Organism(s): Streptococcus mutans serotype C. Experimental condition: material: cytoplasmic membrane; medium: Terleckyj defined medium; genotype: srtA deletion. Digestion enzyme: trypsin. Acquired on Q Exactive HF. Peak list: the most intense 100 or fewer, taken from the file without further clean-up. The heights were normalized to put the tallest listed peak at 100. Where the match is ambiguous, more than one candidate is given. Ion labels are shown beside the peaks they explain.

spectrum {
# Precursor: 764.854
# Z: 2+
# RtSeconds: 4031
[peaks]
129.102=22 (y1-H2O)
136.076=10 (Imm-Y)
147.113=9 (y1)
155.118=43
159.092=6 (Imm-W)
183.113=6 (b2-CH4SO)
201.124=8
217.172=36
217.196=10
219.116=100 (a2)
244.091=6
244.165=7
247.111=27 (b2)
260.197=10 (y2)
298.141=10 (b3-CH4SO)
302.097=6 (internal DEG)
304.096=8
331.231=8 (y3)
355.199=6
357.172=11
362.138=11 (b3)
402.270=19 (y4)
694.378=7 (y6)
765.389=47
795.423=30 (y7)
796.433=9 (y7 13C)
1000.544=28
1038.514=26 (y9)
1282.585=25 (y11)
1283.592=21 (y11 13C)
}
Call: M(+15.99)VDEGWTYEAALK
Estimated probability: 0.99
Other candidates: none found
Mods: oxidation on M1
Bonds covered: 9 of 12
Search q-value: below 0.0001
From protein: Homoserine dehydrogenase (IGS65_003390, A0AAX1K4B2)
Position in protein: 170-182
Measured neutral mass: 1527.693 Da
Residues whose order the peaks leave open: M1-V2, G5-W6, Y8-E9